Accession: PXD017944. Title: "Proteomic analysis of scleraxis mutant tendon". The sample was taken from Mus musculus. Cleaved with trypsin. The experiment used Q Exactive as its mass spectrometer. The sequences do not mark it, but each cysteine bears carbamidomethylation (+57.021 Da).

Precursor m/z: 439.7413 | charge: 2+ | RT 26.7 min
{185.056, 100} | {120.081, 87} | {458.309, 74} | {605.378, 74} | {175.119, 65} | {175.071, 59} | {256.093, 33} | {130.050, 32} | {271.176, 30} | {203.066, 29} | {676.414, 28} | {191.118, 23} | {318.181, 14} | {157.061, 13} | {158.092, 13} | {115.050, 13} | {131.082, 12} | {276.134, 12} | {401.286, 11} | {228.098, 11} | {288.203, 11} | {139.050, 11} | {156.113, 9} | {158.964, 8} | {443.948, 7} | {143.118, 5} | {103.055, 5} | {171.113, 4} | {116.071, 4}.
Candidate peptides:
#1 DSAFGLLR - 99%
Molecular formula: C39H63N11O12
Intensity explained: 81%
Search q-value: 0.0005
Taxon: Mus musculus
Observed mass: 877.468 Da
Order taken from the database: D1-S2
Annotated peaks: immonium F (120.081) | internal GL-CO (143.118) | y1-NH3 (158.092) | internal GL (171.113) | a2 (175.071) | y1 (175.119) | b2-H2O (185.056) | b2 (203.066) | b3-H2O (256.093) | y2-NH3 (271.176) | internal AFG (276.134) | y2 (288.203) | internal FGL (318.181) | y3 (401.286) | y4 (458.309) | y5 (605.378) | y6 (676.414)